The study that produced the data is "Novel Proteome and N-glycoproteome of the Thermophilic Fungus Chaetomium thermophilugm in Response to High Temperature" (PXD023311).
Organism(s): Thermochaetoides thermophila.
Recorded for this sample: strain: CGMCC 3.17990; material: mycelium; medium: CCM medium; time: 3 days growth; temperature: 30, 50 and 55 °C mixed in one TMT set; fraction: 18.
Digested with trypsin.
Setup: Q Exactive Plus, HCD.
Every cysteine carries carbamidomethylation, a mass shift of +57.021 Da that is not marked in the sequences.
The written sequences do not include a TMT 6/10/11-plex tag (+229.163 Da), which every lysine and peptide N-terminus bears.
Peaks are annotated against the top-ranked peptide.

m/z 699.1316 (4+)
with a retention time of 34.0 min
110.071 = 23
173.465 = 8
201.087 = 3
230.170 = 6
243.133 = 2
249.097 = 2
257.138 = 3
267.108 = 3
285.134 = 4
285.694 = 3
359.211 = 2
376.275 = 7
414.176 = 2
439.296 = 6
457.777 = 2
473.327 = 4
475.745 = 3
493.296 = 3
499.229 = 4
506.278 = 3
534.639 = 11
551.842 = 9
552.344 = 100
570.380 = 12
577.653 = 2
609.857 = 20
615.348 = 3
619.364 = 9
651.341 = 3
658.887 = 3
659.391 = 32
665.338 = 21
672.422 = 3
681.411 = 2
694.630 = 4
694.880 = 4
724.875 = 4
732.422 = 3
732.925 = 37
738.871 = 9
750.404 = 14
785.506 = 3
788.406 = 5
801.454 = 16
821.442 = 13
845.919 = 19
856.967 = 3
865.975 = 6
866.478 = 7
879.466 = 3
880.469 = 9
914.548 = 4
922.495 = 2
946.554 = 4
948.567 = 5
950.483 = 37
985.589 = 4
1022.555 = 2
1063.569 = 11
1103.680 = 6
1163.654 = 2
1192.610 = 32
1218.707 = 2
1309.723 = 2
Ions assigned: [(376.28, "y1 +K"), (439.30, "y4++ +SGK"), (1103.68, "y6 +PE"), (552.34, "y6++"), (1218.71, "y7 +D"), (609.86, "y7++"), (659.39, "y8++ +V"), (732.93, "y9++ +F"), (801.45, "y10++ +H"), (534.64, "y10+++"), (865.98, "y11++ +E"), (577.65, "y11+++"), (615.35, "y12+++ +I"), (1022.56, "y14++ +AE"), (359.21, "b1 +E"), (506.28, "b2 +F"), (619.36, "b3 +L"), (750.40, "b4 +M"), (821.44, "b5 +A"), (950.48, "b6 +E"), (1063.57, "b7 +I"), (1192.61, "b8 +E"), (665.34, "b9++ +H"), (738.87, "b10++ +F"), (788.41, "b11++ +V"), (845.92, "b12++ +D"), (856.97, "y11-H2O++"), (922.50, "a6"), (694.63, "precursor-H2O++++"), (694.88, "precursor-NH3++++"), (201.09, "internal AE"), (243.13, "internal EI"), (249.10, "internal EH-H2O"), (257.14, "internal HF-CO"), (267.11, "internal EH"), (285.13, "internal HF"), (414.18, "internal EHF"), (499.23, "internal HFVD"), (110.07, "immonium H"), (230.17, "cleaved tag"), (866.48, "y11++ M+1")]
Ranked matches:
1. EFLMAEIEHFVDPESGKK (0.99)
Elemental formula: C119[13C]12H204N25[15N]3O36S
Calculated monoisotopic mass: 2792.5027 Da
Precursor mass error: -1.9 ppm
Explained intensity: 83%
Bond coverage: 14 of 17
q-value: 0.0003
Precursor neutral mass: 2792.497 Da